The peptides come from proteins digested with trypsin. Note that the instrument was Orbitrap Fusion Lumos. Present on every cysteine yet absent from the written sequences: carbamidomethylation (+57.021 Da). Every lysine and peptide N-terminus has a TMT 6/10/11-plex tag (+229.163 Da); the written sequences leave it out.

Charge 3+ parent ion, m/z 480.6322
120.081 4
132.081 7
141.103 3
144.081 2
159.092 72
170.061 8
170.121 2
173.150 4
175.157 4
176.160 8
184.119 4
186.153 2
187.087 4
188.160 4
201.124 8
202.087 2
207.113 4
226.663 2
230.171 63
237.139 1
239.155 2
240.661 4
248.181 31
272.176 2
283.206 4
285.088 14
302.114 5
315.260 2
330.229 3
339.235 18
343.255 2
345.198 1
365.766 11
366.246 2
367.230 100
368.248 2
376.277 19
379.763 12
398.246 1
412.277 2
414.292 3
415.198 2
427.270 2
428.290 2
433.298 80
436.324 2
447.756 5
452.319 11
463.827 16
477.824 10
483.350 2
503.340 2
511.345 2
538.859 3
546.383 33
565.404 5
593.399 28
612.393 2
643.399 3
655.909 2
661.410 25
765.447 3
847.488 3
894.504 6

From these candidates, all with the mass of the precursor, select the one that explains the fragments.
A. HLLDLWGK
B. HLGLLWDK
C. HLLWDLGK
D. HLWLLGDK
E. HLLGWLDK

Answer: C (HLLWDLGK).

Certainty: confident, 99%
Ions assigned:
159.092  imm(W)
184.119  b1^2
230.171  cleaved tag
240.661  b2^2
302.114  WD internal
339.235  a1
367.230  b1
376.277  y1
415.198  LWD internal
433.298  y2
447.756  b5^2
452.319  a2
546.383  y3
565.404  a3
593.399  b3
643.399  y4-H2O
661.410  y4
847.488  y5
894.504  b5